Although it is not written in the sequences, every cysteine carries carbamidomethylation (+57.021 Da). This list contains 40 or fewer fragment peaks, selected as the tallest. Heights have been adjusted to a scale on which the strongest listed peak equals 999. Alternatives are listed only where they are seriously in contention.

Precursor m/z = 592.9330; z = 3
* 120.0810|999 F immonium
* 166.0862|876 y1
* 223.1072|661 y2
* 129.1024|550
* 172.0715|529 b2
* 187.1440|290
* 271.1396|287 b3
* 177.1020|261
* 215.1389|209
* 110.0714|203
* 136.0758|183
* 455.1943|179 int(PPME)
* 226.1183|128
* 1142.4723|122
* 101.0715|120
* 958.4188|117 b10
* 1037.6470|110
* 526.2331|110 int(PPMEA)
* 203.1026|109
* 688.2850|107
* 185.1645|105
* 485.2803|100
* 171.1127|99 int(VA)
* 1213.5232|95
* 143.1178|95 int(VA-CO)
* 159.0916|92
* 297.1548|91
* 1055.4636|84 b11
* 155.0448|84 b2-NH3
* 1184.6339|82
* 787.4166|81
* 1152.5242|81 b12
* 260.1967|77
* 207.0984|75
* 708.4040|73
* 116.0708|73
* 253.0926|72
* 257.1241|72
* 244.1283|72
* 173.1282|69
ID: GNVAGDSKNDPPMEAAGF 90%
Mods: none | Molecular formula: C74H113N21O28S | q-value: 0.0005 | Taxon: Mus musculus | Precursor neutral mass: 1775.777 Da | Residues the ladder does not order: G1-N2, A4-D10, M13-A16

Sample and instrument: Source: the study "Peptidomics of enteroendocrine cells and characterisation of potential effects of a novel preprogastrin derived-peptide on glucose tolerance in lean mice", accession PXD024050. organism=Mus musculus. Protease: none. Instrument used: Q Exactive.